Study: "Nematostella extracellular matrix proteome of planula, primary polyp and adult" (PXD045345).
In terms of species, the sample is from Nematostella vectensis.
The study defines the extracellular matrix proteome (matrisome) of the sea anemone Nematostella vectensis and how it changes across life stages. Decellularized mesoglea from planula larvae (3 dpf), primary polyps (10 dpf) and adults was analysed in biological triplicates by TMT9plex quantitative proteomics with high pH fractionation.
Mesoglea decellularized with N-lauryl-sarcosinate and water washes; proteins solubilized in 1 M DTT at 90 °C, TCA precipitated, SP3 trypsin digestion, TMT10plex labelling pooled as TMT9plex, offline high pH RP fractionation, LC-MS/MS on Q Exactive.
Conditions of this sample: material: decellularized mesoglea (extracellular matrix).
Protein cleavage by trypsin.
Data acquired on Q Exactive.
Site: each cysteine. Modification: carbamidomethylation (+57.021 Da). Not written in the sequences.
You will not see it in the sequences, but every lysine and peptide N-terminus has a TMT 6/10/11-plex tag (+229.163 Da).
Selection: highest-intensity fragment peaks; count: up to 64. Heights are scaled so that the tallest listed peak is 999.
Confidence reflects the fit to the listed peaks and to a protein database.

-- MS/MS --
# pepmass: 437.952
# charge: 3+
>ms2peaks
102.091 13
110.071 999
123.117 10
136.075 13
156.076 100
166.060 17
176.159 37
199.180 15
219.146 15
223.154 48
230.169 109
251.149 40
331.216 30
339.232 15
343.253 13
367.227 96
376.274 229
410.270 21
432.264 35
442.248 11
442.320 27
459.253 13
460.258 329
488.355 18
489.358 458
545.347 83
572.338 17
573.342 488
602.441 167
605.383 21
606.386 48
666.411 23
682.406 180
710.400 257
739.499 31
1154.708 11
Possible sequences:
1) TELHILK	near certain
PTMs: only the fixed ones
Theoretical neutral mass: 1310.8328 Da
Share of listed intensity explained: 87%
Bonds covered: 6 of 6
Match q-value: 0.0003
From protein: Microtubule-actin cross-linking factor 1 (NEMVEDRAFT_v1g189121, A7SF35)
Residues: 946-952
Organism: Nematostella vectensis
Measured neutral mass: 1310.834 Da
Order not fixed by the main ion series: none
Fragment annotation: y1 at 376.274, y2 at 489.358, y3 at 602.441, y4 at 739.499, b1 at 331.216, b2 at 460.258, b3 at 573.342, b4 at 710.400, b2-H2O at 442.248, a2 at 432.264, a3 at 545.347, a4 at 682.406, int. LH-CO at 223.154, int. LH at 251.149, imm H at 110.071, intact tag at 230.169